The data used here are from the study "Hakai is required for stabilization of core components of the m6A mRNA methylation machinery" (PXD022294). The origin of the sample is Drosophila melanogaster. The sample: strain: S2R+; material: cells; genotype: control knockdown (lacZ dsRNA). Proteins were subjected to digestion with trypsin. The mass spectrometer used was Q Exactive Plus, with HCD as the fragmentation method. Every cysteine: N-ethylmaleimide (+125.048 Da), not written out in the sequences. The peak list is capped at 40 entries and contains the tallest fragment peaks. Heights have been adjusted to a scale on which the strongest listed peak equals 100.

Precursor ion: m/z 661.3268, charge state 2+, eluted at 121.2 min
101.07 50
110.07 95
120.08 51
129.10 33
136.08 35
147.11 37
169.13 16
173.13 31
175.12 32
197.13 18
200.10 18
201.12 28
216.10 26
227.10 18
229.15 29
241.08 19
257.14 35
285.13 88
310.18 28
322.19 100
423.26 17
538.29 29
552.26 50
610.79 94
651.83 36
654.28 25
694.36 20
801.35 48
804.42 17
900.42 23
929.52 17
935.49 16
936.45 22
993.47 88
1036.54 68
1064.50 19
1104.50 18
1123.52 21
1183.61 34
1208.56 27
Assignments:
m/z 147.11: y_1 +K
m/z 310.18: y_2 +Y
m/z 423.26: y_3 +I
m/z 538.29: y_4 +D
m/z 936.45: y_7 +GCI
m/z 993.47: y_8 +G
m/z 1208.56: y_10 +SQ
m/z 201.12: b_2 +IS
m/z 129.10: y_1-H2O
m/z 1104.50: y_9-NH3
m/z 552.26: y_9-H2O++
m/z 173.13: a_2
m/z 101.07: imm Q
m/z 136.08: imm Y
Putative peptide: ISQGGCIDIYK - 0.99
Modifications: only the fixed ones; Precursor mass error: +0.5 ppm; Bond coverage: 8 of 10; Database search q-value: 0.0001; Organism: Drosophila melanogaster; Measured neutral mass: 1320.639 Da